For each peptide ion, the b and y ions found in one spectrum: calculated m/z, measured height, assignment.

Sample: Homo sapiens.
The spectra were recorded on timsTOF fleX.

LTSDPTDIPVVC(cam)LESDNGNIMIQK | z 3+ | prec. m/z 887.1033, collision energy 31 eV
275.17: 49 y2
388.26: 59 y3
417.20: 100 b4
514.25: 38 b5
519.30: 64 y4
560.28: 59 y10++
615.30: 55 b6
624.80: 55 y11++
632.38: 42 y5
681.34: 58 y12++
730.33: 77 b7
761.36: 74 y13++
803.44: 62 y7
810.89: 50 y14++
843.41: 86 b8
908.95: 61 y16++
917.49: 42 y8
965.49: 36 y17++
1023.01: 39 y18++
1032.51: 33 y9
1039.53: 37 b10
1119.55: 38 y10
1138.60: 13 b11
1179.57: 33 y21++
1248.59: 51 y11
1298.63: 16 b12